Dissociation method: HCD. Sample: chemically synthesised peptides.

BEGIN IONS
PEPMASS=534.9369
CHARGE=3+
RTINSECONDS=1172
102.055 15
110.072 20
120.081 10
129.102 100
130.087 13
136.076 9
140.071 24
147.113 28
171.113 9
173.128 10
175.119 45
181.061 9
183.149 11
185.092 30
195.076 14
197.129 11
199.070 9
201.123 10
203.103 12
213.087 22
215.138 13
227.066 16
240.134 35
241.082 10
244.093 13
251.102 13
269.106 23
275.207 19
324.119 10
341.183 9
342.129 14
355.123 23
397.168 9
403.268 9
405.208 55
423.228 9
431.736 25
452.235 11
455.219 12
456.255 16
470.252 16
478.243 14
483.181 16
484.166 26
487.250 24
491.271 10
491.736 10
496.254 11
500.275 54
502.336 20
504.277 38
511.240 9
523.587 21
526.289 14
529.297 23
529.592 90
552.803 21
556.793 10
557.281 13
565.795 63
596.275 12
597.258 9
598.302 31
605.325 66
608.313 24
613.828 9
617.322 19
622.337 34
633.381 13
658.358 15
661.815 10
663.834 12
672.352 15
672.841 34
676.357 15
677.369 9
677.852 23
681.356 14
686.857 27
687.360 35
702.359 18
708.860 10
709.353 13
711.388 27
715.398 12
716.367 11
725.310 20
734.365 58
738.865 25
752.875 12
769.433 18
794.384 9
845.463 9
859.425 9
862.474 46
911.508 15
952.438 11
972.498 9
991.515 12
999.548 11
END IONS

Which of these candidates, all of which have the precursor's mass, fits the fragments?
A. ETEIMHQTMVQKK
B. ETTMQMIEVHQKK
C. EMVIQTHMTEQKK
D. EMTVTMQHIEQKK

A: ETEIMHQTMVQKK.

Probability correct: 0.99
Peak identities: 102.055 is a1, 110.072 is imm(H), 129.102 is y1-H2O, 130.087 is y1-NH3, 147.113 is y1, 203.103 is a2, 213.087 is b2-H2O, 275.207 is y2, 342.129 is b3-H2O, 397.168 is int(MHQ), 403.268 is y3, 423.228 is y7-NH3²⁺, 455.219 is b4-H2O, 491.271 is y8-H2O²⁺, 500.275 is y8²⁺, 502.336 is y4, 556.793 is y9-H2O²⁺, 557.281 is y9-NH3²⁺, 565.795 is y9²⁺, 613.828 is y10-NH3²⁺, 622.337 is y10²⁺, 633.381 is y5, 677.852 is y11-H2O²⁺, 686.857 is y11²⁺, 687.360 is y11²⁺ iso1, 845.463 is y7-NH3, 862.474 is y7, 999.548 is y8
Another precursor seems to contribute: QDQELEKETVTER (3+), giving 175.119 is y1, 244.093 is b2, 405.208 is y3, 504.277 is y4, 605.325 is y5, 734.365 is y6